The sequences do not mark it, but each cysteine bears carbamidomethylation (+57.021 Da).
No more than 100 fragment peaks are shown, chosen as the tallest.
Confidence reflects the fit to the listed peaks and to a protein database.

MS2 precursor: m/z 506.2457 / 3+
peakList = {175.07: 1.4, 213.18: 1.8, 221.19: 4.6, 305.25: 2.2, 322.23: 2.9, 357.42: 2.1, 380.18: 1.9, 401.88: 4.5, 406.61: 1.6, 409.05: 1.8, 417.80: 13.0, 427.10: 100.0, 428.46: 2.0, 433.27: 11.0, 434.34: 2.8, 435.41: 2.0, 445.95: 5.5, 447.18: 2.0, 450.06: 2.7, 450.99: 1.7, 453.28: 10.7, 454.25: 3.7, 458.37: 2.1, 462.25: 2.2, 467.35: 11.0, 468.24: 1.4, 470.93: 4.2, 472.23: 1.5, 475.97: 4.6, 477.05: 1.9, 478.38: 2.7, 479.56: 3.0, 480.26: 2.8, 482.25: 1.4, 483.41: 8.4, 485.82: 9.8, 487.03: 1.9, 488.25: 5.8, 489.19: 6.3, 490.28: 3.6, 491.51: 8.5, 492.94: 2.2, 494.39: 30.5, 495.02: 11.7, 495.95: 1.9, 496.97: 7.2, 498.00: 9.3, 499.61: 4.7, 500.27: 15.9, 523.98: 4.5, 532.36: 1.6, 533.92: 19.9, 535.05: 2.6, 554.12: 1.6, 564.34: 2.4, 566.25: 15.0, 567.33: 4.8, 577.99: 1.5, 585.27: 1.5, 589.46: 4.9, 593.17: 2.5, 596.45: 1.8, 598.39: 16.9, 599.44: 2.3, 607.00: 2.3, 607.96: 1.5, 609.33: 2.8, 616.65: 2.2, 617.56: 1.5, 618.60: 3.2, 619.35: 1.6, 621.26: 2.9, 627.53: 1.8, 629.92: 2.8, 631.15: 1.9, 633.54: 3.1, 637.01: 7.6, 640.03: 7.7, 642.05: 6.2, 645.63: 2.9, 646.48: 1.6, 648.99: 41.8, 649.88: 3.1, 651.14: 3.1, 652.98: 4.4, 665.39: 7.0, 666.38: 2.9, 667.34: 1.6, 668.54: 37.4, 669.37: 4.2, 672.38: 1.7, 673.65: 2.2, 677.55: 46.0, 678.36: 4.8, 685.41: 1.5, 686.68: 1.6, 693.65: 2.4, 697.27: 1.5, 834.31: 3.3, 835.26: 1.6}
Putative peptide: YGTETYHVLFMR
Confidence: 0.99
Elemental formula: C70H101N17O19S
Theoretical neutral mass: 1515.7180 Da
Mass error: -1.8 ppm
Explained intensity: 57%
Cleavages seen: 8 of 11
Protein: Kyphoscoliosis peptidase (CGI_10015149, K1Q9Z3)
Taxon: Magallana gigas
Precursor neutral mass: 1515.715 Da
Order not shown by the fragments: Y6-H7, F10-R12
Fragment annotation: [(427.10, "b7^2"), (677.55, "y11^2"), (648.99, "y10^2"), (668.54, "y11-18^2"), (533.92, "y8^2"), (598.39, "y9^2"), (500.27, "prec-18^3"), (566.25, "y4"), (417.80, "b7-18^2"), (433.27, "b4-18 or y10^3"), (467.35, "b8-18^2"), (453.28, "y3"), (483.41, "y7^2"), (665.39, "y5"), (567.33, "y4+i"), (221.19, "b2"), (454.25, "y3+i"), (666.38, "y5+i"), (322.23, "b3")]

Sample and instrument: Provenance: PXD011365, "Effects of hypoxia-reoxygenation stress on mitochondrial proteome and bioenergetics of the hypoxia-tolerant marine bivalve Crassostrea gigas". Sample source (organism): Magallana gigas. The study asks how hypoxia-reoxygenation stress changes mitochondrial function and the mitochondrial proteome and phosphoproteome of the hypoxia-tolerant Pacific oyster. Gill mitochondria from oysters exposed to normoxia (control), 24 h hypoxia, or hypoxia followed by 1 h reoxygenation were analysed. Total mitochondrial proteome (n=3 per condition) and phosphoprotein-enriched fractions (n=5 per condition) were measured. The sample: material: gill mitochondria; extract: phosphoprotein-enriched mitochondrial proteins. Digestion was done with trypsin. The fragment scans are low resolution (about ±0.5 m/z).